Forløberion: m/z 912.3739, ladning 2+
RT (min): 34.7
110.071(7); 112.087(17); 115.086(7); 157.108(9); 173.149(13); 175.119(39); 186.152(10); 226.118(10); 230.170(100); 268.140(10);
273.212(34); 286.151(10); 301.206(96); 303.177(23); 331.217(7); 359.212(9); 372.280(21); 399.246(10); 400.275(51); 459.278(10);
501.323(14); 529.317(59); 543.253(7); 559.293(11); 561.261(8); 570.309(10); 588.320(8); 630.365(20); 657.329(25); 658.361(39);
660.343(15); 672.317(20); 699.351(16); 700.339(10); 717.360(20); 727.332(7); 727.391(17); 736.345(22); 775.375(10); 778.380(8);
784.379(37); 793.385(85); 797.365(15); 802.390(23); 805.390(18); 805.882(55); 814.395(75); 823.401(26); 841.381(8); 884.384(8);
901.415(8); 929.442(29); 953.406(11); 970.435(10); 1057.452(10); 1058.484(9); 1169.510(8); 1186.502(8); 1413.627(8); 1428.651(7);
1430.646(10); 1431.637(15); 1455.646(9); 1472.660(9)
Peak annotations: y1 (175.12) | y2 (303.18) | y3 (459.28) | y4 (588.32) | y5 (717.36) | b1 (301.21) | b2 (400.28) | b3 (529.32) | b4 (658.36) | y1-18 (157.11) | y2-17 (286.15) | y4-18 (570.31) | y5-18 (699.35) | y5-17 (700.34) | y7-98 (901.42) | a1 (273.21) | a2 (372.28) | a3 (501.32) | a4 (630.37) | internal EERQ (543.25) | R-17 immonium (112.09) | whole tag (230.17)
Possible peptides:
* [+229.1629]-AVEES[+79.9663]S[+79.9663]DEERQR: 0.99
Modified residues: a TMT 6/10/11-plex tag on the N-terminus, phosphorylation on S5 and phosphorylation on S6
Elemental formula: C63[13C]4H113N20[15N]O34P2
Calculated mass: 1822.7339 Da
Bond coverage: 9 of 11
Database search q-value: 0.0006
Protein: HIRA-interacting protein 3 (HIRIP3, Q9BW71)
Species: Homo sapiens
Neutral mass: 1822.733 Da

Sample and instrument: The sample was obtained from Homo sapiens. Recorded for this sample: material: biliary tract cancer cells; strain: KKU-100; time: 15 min; extract: Fe(III)-IMAC phosphopeptide enrichment. Proteins were cut into peptides with trypsin. Instrument: Q Exactive.